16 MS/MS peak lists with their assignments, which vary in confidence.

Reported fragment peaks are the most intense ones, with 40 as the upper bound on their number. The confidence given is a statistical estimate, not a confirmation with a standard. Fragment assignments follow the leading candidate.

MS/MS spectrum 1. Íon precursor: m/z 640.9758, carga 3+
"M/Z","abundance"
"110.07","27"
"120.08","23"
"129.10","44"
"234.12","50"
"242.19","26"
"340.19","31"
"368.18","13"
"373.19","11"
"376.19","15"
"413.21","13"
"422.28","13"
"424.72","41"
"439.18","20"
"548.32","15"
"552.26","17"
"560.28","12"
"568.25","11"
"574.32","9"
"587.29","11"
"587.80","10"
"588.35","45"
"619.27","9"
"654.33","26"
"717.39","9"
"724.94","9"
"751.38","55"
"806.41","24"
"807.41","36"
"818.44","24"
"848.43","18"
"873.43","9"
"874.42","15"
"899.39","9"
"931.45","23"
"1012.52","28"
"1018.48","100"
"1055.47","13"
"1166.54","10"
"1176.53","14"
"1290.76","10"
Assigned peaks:
- y6, 654.33
- y7, 751.38
- y7 2+, 376.19
- y8, 848.43
- y8 2+, 424.72
- y11, 1166.54
- b10-H2O, 1055.47
- a2, 129.10
- immonium H, 110.07
- immonium F, 120.08
Proposed peptide: GVNTVFHC[Carbamidomethyl]ASPPPSSNNK[Label:13C(6)15N(2)]
Assignment confidence: 0.60
Other contenders: other (0.40)

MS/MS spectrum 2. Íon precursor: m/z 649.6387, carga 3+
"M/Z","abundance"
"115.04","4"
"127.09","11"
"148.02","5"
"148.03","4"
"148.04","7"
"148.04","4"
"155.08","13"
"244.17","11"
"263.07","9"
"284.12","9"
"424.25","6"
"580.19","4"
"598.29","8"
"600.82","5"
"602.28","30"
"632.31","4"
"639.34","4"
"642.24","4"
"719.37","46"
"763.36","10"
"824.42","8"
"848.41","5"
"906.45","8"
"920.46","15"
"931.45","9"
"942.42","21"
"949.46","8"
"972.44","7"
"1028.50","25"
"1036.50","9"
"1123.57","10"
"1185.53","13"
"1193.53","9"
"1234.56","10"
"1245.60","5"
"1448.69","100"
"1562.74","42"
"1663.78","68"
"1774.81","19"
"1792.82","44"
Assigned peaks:
- y6, 598.29
- y12, 1185.53
- y14, 1448.69
- y15, 1562.74
- y16, 1663.78
- y17, 1792.82
- b2, 155.08
- b3, 284.12
- y17-H2O, 1774.81
- a2, 127.09
Proposed peptide: GPETNPR[Label:13C(6)15N(4)]PGSC[Carbamidomethyl]SVGPSSDK[Label:13C(6)15N(2)]
Assignment confidence: 0.35
Other contenders: other (0.65)

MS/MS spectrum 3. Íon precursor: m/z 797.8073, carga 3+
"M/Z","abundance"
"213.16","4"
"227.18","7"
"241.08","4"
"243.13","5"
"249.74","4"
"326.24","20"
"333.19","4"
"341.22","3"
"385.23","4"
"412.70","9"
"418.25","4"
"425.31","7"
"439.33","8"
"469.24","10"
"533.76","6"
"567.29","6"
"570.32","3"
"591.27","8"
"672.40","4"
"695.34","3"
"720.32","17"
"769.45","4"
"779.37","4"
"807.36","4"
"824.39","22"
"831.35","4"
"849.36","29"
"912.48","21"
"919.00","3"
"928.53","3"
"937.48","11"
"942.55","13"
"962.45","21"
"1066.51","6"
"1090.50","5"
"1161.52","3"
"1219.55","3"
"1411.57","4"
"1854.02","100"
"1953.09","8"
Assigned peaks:
- y5, 570.32
- y9, 912.48
- y18, 1854.02
- y19, 1953.09
- b2, 227.18
- b3, 326.24
- b4, 439.33
- y18-NH3 2+, 919.00
- int. IV, 213.16
- int. PPSK[Label:13C(6)15N(2)], 418.25
- int. IVLV, 425.31
Proposed peptide: LIVLVPPSK[Label:13C(6)15N(2)]PTVNIPSSATIGNR[Label:13C(6)15N(4)]
Assignment confidence: 0.90
Order not shown by the fragments: P6-I14, P15-A18, T19-R23

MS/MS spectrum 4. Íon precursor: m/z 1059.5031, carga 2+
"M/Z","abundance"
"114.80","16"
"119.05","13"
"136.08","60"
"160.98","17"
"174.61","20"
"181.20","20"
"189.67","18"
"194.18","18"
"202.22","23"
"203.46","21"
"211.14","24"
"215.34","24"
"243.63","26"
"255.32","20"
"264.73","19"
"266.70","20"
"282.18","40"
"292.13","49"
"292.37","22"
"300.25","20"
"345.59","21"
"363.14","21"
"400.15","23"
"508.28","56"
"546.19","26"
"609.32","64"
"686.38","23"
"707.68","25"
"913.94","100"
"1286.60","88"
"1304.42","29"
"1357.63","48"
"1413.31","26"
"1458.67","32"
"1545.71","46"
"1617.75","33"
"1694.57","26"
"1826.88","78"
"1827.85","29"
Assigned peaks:
- y2, 282.18
- y4, 508.28
- y5, 609.32
- y11, 1286.60
- y12, 1357.63
- y13, 1458.67
- y14, 1545.71
- y17, 1826.88
- y17 2+, 913.94
- b2, 292.13
- int. PL, 211.14
- immonium Y, 136.08
Proposed peptide: YQPLASTASDNDFVTPEPR[Label:13C(6)15N(4)]
Assignment confidence: 0.90
Order not shown by the fragments: Y1-Q2, P3-A5, S9-V14, P16-E17, P18-R19

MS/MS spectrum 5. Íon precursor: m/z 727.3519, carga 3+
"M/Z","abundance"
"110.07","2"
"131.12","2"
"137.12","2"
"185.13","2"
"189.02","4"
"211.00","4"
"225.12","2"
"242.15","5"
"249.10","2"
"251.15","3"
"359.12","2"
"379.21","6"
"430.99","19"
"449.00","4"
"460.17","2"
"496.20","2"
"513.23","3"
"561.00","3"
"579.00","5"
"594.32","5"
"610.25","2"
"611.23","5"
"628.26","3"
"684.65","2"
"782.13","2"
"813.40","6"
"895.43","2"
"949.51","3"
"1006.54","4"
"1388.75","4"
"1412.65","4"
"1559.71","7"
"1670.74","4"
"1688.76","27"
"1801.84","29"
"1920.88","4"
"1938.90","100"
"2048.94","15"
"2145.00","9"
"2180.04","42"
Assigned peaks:
- y1, 185.13
- y6, 813.40
- y7, 949.51
- y11, 1412.65
- y12, 1559.71
- y13, 1688.76
- y14, 1801.84
- y15, 1938.90
- b2, 242.15
- b3, 379.21
- y13-H2O, 1670.74
- y15-H2O, 1920.88
- y16-H2O, 2048.94
- b2-NH3, 225.12
- precursor, 2180.04
- int. HL, 251.15
- immonium H, 110.07
Proposed peptide: IQHLEFSC[Carbamidomethyl]SEK[Label:13C(6)15N(2)]EQEIER[Label:13C(6)15N(4)]
Assignment confidence: 0.99
Order not shown by the fragments: I1-Q2, S7-E10, E12-E16

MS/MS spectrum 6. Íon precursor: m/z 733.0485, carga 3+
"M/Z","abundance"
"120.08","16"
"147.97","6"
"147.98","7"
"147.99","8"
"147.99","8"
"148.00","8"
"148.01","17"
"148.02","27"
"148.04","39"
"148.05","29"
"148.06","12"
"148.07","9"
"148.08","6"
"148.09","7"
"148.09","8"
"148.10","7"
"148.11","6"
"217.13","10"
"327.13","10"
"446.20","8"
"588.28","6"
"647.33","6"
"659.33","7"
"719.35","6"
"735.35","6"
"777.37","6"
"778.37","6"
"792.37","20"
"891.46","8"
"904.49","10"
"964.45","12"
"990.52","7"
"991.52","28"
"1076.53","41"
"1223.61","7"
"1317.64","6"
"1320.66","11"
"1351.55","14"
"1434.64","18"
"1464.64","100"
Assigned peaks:
- y5, 588.28
- y6, 735.35
- y7, 792.37
- y9, 964.45
- immonium F, 120.08
Proposed peptide: IAPNTPQLADIVATGFSVC[Carbamidomethyl]GR[Label:13C(6)15N(4)]
Assignment confidence: 0.60
Other contenders: other (0.40)

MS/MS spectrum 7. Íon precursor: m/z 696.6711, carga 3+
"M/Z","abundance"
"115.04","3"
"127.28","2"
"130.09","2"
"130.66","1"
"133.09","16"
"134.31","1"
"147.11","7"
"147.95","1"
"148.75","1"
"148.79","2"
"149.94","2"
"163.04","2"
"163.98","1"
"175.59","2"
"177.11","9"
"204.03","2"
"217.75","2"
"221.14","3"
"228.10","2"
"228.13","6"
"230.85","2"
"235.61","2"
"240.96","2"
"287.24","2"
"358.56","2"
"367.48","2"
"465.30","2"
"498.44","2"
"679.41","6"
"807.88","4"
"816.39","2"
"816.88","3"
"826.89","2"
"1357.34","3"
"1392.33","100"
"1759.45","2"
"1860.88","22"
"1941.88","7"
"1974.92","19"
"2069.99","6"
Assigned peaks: no assignments
Proposed peptide: unknown

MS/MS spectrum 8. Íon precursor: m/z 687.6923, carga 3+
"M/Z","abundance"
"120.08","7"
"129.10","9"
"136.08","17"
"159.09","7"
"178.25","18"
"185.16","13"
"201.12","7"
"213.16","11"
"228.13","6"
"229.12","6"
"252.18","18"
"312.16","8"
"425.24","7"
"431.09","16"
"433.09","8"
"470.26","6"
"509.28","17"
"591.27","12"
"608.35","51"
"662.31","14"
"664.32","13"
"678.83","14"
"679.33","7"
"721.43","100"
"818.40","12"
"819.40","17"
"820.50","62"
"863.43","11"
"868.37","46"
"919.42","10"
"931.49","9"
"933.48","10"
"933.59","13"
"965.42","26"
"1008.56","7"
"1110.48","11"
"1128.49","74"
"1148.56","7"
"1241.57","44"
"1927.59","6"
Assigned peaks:
- y2, 252.18
- y4, 509.28
- y5, 608.35
- y6, 721.43
- y7, 820.50
- y8, 933.59
- b9, 868.37
- b10, 965.42
- b11, 1128.49
- b12, 1241.57
- b11-H2O, 1110.48
- int. LV-CO, 185.16
- int. VE-CO, 201.12
- int. LV, 213.16
- int. VE, 229.12
- int. IVEQ, 470.26
- immonium Y, 136.08
Proposed peptide: EPAPETADGPYLVIVEQPK[Label:13C(6)15N(2)]
Assignment confidence: 0.90
Order not shown by the fragments: E1-G9, E16-Q17, P18-K19

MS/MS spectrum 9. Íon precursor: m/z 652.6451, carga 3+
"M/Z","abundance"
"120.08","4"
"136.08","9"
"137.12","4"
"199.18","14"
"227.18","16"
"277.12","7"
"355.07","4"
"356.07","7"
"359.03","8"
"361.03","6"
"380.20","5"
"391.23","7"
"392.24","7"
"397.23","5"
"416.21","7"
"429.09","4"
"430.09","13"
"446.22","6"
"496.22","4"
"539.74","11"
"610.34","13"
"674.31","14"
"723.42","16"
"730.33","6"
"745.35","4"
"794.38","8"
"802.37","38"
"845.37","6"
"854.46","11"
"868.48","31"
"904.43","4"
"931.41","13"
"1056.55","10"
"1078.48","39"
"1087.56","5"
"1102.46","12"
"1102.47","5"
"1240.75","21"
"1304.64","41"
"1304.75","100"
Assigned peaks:
- y3, 397.23
- y5, 610.34
- y6, 723.42
- y7, 854.46
- b6, 730.33
- b7, 845.37
- b9, 1102.46
- y1-H2O, 137.12
- y3-NH3, 380.20
- y15-NH3 2+, 904.43
Proposed peptide: MSM[Oxidation]K[Label:13C(6)15N(2)]EVDEQMLNVQNK[Label:13C(6)15N(2)]
Assignment confidence: 0.65
Other contenders: M[Oxidation]SMK[Label:13C(6)15N(2)]EVDEQMLNVQNK[Label:13C(6)15N(2)] (0.25)
The site of the modification is ambiguous.

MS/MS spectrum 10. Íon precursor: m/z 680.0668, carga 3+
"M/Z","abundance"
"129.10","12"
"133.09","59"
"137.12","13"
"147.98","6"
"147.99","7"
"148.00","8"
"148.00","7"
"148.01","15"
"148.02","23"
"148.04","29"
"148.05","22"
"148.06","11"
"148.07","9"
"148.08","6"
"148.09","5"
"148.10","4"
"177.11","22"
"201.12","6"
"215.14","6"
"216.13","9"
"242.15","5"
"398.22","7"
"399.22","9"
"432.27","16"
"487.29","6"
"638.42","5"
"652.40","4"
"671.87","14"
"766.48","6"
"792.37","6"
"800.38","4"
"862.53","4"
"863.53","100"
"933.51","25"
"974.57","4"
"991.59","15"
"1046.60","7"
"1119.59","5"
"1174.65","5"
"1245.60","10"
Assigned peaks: no assignments
Proposed peptide: unknown

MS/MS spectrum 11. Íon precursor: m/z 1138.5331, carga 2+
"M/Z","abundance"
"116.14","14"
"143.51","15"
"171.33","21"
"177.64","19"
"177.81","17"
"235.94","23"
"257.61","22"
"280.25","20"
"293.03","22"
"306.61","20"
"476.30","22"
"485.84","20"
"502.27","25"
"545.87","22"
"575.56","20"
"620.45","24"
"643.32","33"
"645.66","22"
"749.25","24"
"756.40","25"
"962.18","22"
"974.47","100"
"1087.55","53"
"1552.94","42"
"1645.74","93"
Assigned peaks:
- y6, 643.32
- y7, 756.40
- y9, 974.47
- y10, 1087.55
- y16, 1645.74
- b5, 502.27
Proposed peptide: SIMGLEGEDEGAISMLSDNTAK[Label:13C(6)15N(2)]
Assignment confidence: 0.90
Order not shown by the fragments: S1-L5, G7-A12, S14-M15, S17-K22

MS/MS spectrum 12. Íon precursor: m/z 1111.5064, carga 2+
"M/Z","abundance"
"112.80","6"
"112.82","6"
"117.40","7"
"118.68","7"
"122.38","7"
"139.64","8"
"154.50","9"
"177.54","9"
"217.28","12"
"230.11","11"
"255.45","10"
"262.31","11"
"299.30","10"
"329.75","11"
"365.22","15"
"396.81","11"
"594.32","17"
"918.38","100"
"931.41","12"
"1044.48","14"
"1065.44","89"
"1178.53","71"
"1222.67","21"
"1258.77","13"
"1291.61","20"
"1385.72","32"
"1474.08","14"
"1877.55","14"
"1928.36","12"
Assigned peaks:
- y7, 918.38
- y8, 1065.44
- y9, 1178.53
- y10, 1291.61
- b9, 931.41
- b10, 1044.48
Proposed peptide: TSGNVEDDLIIFPDDC[Carbamidomethyl]EFK[Label:13C(6)15N(2)]
Assignment confidence: 0.60
Other contenders: other (0.40)

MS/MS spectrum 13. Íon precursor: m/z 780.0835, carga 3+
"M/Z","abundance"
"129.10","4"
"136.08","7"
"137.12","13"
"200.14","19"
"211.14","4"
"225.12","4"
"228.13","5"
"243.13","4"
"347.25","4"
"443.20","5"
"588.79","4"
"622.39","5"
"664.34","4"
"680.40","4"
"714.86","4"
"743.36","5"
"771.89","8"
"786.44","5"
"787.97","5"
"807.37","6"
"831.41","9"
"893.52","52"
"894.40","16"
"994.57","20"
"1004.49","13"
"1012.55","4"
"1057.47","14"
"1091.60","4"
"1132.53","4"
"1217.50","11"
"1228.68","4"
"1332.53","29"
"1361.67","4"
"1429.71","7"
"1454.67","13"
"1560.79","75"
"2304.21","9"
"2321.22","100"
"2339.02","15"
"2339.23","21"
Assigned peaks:
- y8, 893.52
- y9, 994.57
- y11 2+, 622.39
- b13 2+, 771.89
- y1-H2O, 137.12
- b12-NH3 2+, 714.86
Proposed peptide: QSTWEK[Label:13C(6)15N(2)]PDDLK[Label:13C(6)15N(2)]TPAEQLLSK[Label:13C(6)15N(2)]
Assignment confidence: 0.60
Other contenders: other (0.40)

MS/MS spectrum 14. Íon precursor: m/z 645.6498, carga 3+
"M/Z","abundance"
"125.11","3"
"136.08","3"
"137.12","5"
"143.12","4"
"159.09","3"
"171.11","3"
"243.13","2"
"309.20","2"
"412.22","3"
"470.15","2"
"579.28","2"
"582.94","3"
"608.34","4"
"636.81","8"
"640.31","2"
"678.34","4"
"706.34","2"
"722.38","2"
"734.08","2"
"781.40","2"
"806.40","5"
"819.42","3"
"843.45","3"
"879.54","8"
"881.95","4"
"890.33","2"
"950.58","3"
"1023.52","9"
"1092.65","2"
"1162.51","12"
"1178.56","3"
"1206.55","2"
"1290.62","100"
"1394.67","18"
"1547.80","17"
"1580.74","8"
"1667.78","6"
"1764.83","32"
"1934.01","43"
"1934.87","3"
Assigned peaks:
- y14, 1394.67
- y15, 1580.74
- y16, 1667.78
- y17, 1764.83
- b2, 171.11
- y1-H2O, 137.12
- a2, 143.12
- immonium W, 159.09
Proposed peptide: VAPSWPESHSSADSASLAK[Label:13C(6)15N(2)]
Assignment confidence: 0.60
Other contenders: other (0.40)

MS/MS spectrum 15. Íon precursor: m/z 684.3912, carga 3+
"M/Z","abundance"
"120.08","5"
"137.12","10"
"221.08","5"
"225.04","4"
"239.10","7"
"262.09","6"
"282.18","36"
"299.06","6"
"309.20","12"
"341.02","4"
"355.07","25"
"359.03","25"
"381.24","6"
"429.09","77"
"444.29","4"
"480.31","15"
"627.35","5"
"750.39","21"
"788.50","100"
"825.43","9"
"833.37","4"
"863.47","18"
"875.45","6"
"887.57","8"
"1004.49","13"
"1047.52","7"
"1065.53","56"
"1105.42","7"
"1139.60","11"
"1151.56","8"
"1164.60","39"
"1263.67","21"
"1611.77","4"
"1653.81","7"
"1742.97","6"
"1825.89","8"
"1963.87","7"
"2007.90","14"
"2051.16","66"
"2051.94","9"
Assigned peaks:
- y3, 309.20
- y7, 788.50
- y8, 887.57
- y8 2+, 444.29
- b7, 750.39
- b8, 863.47
- b10, 1065.53
- b11, 1164.60
- b12, 1263.67
- b16, 1742.97
- y1-H2O, 137.12
- b10-H2O, 1047.52
- precursor, 2051.16
- int. PFK[Label:13C(6)15N(2)], 381.24
- int. VPFK[Label:13C(6)15N(2)], 480.31
- immonium F, 120.08
Proposed peptide: K[Label:13C(6)15N(2)]AQDEGLLSDVVPFK[Label:13C(6)15N(2)]VPGK[Label:13C(6)15N(2)]
Assignment confidence: 0.90
Order not shown by the fragments: K1-L7, S9-D10, P13-V16, P17-K19

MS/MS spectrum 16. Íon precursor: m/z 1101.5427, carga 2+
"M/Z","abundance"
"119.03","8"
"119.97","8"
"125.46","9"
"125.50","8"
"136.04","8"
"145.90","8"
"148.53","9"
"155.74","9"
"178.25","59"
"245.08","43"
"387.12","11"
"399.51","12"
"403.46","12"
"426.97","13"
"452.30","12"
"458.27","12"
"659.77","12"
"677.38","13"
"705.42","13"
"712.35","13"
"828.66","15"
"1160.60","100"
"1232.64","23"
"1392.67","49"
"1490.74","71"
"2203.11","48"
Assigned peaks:
- y10, 1160.60
- y13, 1490.74
- b7, 712.35
Proposed peptide: VPADTEVVC[Carbamidomethyl]APPTAYIDFAR[Label:13C(6)15N(4)]
Assignment confidence: 0.60
Other contenders: other (0.40)

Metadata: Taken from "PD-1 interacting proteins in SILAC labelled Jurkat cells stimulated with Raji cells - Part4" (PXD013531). Sample from Homo sapiens. The proteins had been digested by trypsin. Instrument = Orbitrap Fusion Lumos. These are deconvoluted peaks, so an ion of higher charge, the precursor included, can appear at its 1+ m/z.